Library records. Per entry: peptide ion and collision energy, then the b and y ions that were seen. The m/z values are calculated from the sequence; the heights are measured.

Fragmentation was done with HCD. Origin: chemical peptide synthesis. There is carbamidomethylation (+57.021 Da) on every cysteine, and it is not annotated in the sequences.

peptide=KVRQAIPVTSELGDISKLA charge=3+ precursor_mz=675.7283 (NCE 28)
203.1390;3571 y2 | 292.1874;476 b5^2 | 331.2340;1428 y3 | 348.7294;5952 b6^2 | 397.2558;2619 b7^2 |
408.7449;714 y8^2 | 418.2660;1904 y4 | 446.7900;5712 b8^2 | 497.3138;2856 b9^2 | 531.3501;952 y5 |
540.8298;1904 b10^2 | 567.3060;476 y11^2 | 583.3674;952 b5 | 605.3511;7382 b11^2 | 646.3770;3332 y6 |
661.8932;4284 b12^2 | 665.3666;3095 y13^2 | 690.4039;1428 b13^2 | 696.4515;9999 b6 | 703.3985;6430 y7 |
747.9174;4047 b14^2 | 804.4594;2856 b15^2 | 816.4825;3571 y8 | 847.9754;2619 b16^2 | 892.5727;1904 b8 |
912.0229;3808 b17^2 | 945.5251;1190 y9 | 1032.5571;2380 y10 | 1133.6049;2619 y11

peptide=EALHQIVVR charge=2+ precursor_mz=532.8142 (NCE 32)
175.1190;2199 y1 | 201.0870;2300 b2 | 274.1874;900 y2 | 314.1711;200 b3 | 373.2558;1800 y3 |
376.2323;9999 y6^2 | 432.7743;2900 y7^2 | 451.2299;1100 b4 | 468.2929;1600 y8^2 | 486.3398;3701 y4 |
579.2885;800 b5 | 614.3984;8900 y5 | 692.3726;500 b6 | 751.4573;5200 y6 | 791.4410;400 b7 |
864.5414;1100 y7 | 890.5094;200 b8

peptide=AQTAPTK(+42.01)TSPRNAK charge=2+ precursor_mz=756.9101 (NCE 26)
200.1030;1999 b2 | 301.1506;1300 b3 | 372.1878;1700 b4 | 571.3198;6401 y10^2 | 585.3467;1000 y5 |
606.8384;2500 y11^2 | 657.3622;3401 y12^2 | 672.3787;900 y6 | 683.8573;300 b13^2 | 773.4265;1800 y7 |
943.5320;300 y8 | 1044.5796;300 y9 | 1141.6324;9999 y10 | 1212.6696;900 y11 | 1295.6703;300 b12 |
1313.7172;1899 y12

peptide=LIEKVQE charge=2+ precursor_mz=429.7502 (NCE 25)
148.0604;600 y1 | 227.1754;1999 b2 | 276.1190;500 y2 | 356.2180;300 b3 | 373.2082;500 y6^2 |
375.1874;400 y3 | 503.2824;600 y4 | 583.3813;200 b5 | 632.3250;9999 y5 | 711.4399;400 b6 |
745.4091;2500 y6

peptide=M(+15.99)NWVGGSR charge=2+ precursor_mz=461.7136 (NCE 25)
175.1190;200 y1 | 262.0856;4399 b2 | 319.1725;800 y3 | 331.1745;200 y6^2 | 376.1939;9999 y4 |
448.1649;4099 b3 | 475.2623;9301 y5 | 547.2333;700 b4 | 661.3416;5800 y6 | 775.3846;1600 y7

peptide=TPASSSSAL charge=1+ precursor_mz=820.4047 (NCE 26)
199.1077;1277 b2 | 203.1390;213 y2 | 270.1448;1809 b3 | 290.1711;319 y3 | 357.1768;4148 b4 |
377.2031;319 y4 | 444.2089;3403 b5 | 464.2351;638 y5 | 531.2409;3086 b6 | 551.2672;2234 y6 |
618.2729;4787 b7 | 622.3043;745 y7 | 689.3101;9999 b8 | 719.3570;2658 y8

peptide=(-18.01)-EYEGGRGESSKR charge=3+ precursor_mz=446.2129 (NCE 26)
175.1190;600 y1 | 239.1426;700 y4^2 | 275.1026;1400 b2 | 303.2139;100 y2 | 390.2459;200 y3 |
404.1452;300 b3 | 410.2252;200 y7^2 | 438.7359;1300 y8^2 | 467.2467;9999 y9^2 | 477.2780;600 y4 |
531.7679;3601 y10^2 | 860.3533;100 b8

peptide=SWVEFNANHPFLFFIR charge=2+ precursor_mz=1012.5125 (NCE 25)
175.1190;1700 y1 | 274.1186;3200 b2 | 288.2030;600 y2 | 373.1870;1899 b3 | 435.2714;1899 y3 |
502.2296;1400 b4 | 582.3398;1899 y4 | 631.3456;300 y10^2 | 649.2980;500 b5 | 688.3671;900 y11^2 |
695.4239;800 y5 | 761.9013;3401 y12^2 | 763.3409;300 b6 | 826.4226;2900 y13^2 | 834.3781;1300 b7 |
875.9568;2600 y14^2 | 939.5451;9999 y7 | 948.4210;500 b8 | 1076.6040;3100 y8 | 1085.4799;5097 b9 |
1190.6470;2500 y9 | 1261.6841;1800 y10 | 1329.6011;500 b11 | 1375.7269;2400 y11 | 1442.6852;1100 b12 |
1522.7954;1300 y12 | 1589.7535;700 b13 | 1651.8380;900 y13 | 1750.9064;400 y14 | 1849.9060;400 b15

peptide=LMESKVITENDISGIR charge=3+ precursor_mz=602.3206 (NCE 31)
175.1190;1600 y1 | 245.1318;2800 b2 | 288.2030;200 y2 | 345.2245;1800 y3 | 374.1744;400 b3 |
432.2565;9999 y4 | 545.3406;5297 y5 | 589.3014;600 b5 | 630.8107;700 b11^2 | 660.3675;3798 y6 |
672.8777;1200 y12^2 | 688.3698;2700 b6 | 716.3937;1700 y13^2 | 774.4105;4899 y7 | 780.9150;2900 y14^2 |
801.4539;1300 b7 | 846.4352;2600 y15^2 | 902.5016;500 b8 | 903.4531;3000 y8 | 1004.5007;6098 y9 |
1031.5442;200 b9 | 1117.5848;6098 y10 | 1216.6532;2600 y11 | 1260.6140;1100 b11

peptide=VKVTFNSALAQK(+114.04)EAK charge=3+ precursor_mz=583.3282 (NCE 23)
147.1128;1100 y1 | 218.1499;1200 y2 | 228.1707;2199 b2 | 327.2391;500 b3 | 347.1925;500 y3 |
359.1981;600 y5^2 | 388.7187;700 b7^2 | 394.7167;1999 y6^2 | 424.2372;1300 b8^2 | 428.2867;200 b4 |
451.2587;1600 y7^2 | 480.7793;1000 b9^2 | 486.7773;400 y8^2 | 516.2979;800 b10^2 | 530.2933;500 y9^2 |
580.3271;500 b11^2 | 587.3148;400 y10^2 | 589.3304;2099 y4 | 660.8489;1100 y11^2 | 701.3961;600 b12^2 |
711.3728;2600 y12^2 | 717.3890;3701 y5 | 760.9070;9999 y13^2 | 765.9174;1500 b13^2 | 776.4301;800 b7 |
788.4261;6601 y6 | 801.4359;1300 b14^2 | 824.9545;1000 y14^2 | 847.4672;3798 b8 | 901.5101;3701 y7 |
960.5513;1700 b9 | 972.5472;600 y8 | 1031.5884;700 b10 | 1059.5793;400 y9

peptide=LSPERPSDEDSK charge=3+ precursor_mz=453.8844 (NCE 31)
147.1128;800 y1 | 201.1234;1800 b2 | 234.1448;4499 y2 | 349.1718;300 y3 | 467.2173;400 y8^2 |
478.2144;500 y4 | 531.7385;900 y9^2 | 580.2650;9999 y10^2 | 623.7809;2400 y11^2 | 777.3261;300 y7

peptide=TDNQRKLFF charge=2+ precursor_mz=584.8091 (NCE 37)
166.0863;6298 y1 | 217.0819;5400 b2 | 313.1547;8100 y2 | 331.1248;900 b3 | 372.1934;1400 b6^2 |
428.7354;7099 b7^2 | 459.1834;600 b4 | 476.7718;2500 y7^2 | 502.2696;2199 b8^2 | 534.2853;1500 y8^2 |
554.3337;500 y4 | 615.2845;2900 b5 | 710.4348;2400 y5 | 743.3795;9999 b6 | 838.4934;2600 y6 |
856.4636;4399 b7 | 952.5363;4899 y7 | 1003.5320;500 b8 | 1067.5632;1500 y8